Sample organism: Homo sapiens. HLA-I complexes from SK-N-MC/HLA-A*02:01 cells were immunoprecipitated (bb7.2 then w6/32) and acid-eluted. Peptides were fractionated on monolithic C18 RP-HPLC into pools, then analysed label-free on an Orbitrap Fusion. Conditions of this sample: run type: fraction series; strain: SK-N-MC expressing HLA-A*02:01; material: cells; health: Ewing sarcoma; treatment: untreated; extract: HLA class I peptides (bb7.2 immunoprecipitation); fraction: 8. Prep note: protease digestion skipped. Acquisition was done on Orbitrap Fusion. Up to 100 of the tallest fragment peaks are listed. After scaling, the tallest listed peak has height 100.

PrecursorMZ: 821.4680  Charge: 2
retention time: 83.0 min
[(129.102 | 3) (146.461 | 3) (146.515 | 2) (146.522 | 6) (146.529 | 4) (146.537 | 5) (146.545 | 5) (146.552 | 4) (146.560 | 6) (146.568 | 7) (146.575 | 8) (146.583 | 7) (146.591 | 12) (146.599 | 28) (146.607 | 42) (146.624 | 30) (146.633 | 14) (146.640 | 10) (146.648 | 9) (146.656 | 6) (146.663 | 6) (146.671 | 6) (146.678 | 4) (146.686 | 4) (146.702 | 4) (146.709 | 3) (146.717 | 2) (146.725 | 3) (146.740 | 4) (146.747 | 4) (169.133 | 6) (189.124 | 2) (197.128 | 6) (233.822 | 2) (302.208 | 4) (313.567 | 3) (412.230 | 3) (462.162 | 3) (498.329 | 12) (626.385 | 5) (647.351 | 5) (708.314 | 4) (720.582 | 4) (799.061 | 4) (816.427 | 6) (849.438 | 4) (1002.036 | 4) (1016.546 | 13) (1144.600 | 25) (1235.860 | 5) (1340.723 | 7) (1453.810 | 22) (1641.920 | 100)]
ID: KIM[+15.9949]DQAITVGAPVIGL
Conf.: fairly confident
Modified residues: oxidation on M3 | Calculated mass: 1640.9171 Da | Precursor mass error: +2.6 ppm | Matched intensity: 39% | Backbone bonds with an ion: 5 of 15 | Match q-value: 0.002 | Protein match: Propionyl-CoA carboxylase beta chain, mitochondrial (PCCB, P05166) | Residues: 143-158 | Residues whose order the peaks leave open: K1-I7, T8-V9, G10-A11, P12-V13, G15-L16
Interpreted peaks: 189.124: y2 | 302.208: y3 | 498.329: y5 | 626.385: y7 | 816.427: b7 | 1016.546: b9 | 1144.600: b11 | 1340.723: b13 | 1453.810: b14 | 1641.920: precursor